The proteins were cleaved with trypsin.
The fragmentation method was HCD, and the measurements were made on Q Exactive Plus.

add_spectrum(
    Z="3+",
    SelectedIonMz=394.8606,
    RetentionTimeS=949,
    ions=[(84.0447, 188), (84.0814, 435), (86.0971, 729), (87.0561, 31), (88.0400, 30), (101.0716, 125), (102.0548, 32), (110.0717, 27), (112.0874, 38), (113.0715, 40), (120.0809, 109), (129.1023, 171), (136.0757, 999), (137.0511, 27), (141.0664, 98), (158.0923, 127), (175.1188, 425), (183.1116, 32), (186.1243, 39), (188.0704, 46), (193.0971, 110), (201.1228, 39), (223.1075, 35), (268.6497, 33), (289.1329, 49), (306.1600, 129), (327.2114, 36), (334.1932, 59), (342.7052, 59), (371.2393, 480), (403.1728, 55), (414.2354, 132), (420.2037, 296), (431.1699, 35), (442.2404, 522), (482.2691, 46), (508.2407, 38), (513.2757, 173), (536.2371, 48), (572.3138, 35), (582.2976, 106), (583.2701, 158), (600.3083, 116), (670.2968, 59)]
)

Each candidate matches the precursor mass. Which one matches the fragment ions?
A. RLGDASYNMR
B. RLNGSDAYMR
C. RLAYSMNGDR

Result: A, RLGDASYNMR. Per candidate, the matched b and y ions number 9 for A, 2 for B and 1 for C.

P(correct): 99%
Fragment matches:
Imm-L/I 86.0971
Imm-N 87.0561
Imm-D 88.0400
Imm-R-NH3 112.0874
Imm-Y 136.0757
y1-NH3+ 158.0923
y1+ 175.1188
y2-NH3+ 289.1329
y2+ 306.1600
b3+ 327.2114
y3-NH3+ 403.1728
y3+ 420.2037
b4+ 442.2404
b5+ 513.2757
a6+ 572.3138
b6-H2O+ 582.2976
y4+ 583.2701
b6+ 600.3083
y5+ 670.2968